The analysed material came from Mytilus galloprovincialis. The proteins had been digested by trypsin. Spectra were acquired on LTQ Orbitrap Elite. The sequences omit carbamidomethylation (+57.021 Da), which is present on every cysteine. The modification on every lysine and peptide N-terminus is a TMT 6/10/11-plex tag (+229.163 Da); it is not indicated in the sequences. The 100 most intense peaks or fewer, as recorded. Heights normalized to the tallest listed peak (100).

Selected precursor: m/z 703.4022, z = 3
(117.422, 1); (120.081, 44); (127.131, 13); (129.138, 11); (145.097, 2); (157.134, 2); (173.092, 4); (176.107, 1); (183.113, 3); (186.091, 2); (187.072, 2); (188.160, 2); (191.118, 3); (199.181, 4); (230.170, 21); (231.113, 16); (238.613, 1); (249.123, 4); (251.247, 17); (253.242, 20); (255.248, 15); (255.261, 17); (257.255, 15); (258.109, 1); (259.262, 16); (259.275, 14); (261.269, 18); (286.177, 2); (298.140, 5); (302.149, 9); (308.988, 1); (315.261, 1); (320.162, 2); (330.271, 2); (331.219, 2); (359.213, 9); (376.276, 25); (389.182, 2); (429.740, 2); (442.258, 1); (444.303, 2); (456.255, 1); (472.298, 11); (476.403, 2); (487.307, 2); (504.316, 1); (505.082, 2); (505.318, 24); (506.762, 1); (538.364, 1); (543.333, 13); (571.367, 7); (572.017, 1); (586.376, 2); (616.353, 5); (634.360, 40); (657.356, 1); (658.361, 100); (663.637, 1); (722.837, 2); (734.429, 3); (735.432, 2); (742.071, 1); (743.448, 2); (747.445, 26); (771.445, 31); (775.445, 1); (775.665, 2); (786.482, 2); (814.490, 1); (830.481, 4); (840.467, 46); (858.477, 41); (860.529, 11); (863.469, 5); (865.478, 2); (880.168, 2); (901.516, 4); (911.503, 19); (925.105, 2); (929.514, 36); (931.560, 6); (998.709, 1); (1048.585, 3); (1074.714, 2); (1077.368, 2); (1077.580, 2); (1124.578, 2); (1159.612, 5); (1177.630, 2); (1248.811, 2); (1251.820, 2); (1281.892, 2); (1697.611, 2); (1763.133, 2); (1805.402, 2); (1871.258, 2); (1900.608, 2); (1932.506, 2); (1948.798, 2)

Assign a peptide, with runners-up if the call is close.
ELADISAFTALIEEK, probability 0.99

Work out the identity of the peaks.
120.081 imm F, 127.131 reporter ion, 129.138 reporter ion, 145.097 int TA-CO, 173.092 int TA, 187.072 int AD, 230.170 tag ion, 231.113 int FT-H2O, 249.123 int FT, 286.177 int TAL, 302.149 int AFT-H2O, 320.162 int AFT, 331.219 a1, 359.213 b1, 376.276 y1, 444.303 a2, 472.298 b2, 487.307 y2-H2O, 505.318 y2, 543.333 b3, 616.353 y3-H2O, 634.360 y3, 658.361 b4, 743.448 a5, 747.445 y4, 771.445 b5, 830.481 a6, 840.467 b6-H2O, 858.477 b6, 860.529 y5, 901.516 a7, 911.503 b7-H2O, 929.514 b7, 931.560 y6, 1159.612 b9-H2O, 1177.630 b9